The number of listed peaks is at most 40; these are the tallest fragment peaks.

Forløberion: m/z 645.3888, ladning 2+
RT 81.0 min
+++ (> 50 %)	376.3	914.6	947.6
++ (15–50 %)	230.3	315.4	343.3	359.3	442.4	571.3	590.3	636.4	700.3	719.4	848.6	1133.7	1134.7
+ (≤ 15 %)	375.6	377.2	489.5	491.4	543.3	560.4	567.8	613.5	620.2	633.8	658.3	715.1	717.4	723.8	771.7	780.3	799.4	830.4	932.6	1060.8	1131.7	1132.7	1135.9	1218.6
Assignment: (+229.16)-IVEEVDK(+229.16)
Assignment confidence: 0.99
Chemical formula: C52[13C]8H102N10[15N]2O18
Calculated mass: 1288.7644 Da
Explained intensity: 68%
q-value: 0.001
Taxon: Paratrimastix pyriformis
Order taken from the database: none
Fragment matches:
- 376.3: y1
- 491.4: y2
- 590.3: y3
- 719.4: y4
- 848.6: y5
- 947.6: y6
- 343.3: b1
- 442.4: b2
- 571.3: b3
- 700.3: b4
- 799.4: b5
- 914.6: b6
- 359.3: y1-NH3
- 830.4: y5-H2O
- 315.4: a1
- 543.3: a3
- 636.4: p-H2O 2+
- 377.2: y1 iso1

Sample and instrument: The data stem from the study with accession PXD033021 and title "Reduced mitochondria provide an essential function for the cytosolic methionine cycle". The sample is from Paratrimastix pyriformis. Experimental condition: material: cells; tmt channels: differential centrifugation subcellular fractions (LOPIT). Enzymatic digestion was performed using trypsin. Peptides were fragmented with CID and the spectra were recorded on Orbitrap Fusion. Low-resolution MS/MS; allow 0.5 m/z on fragment masses.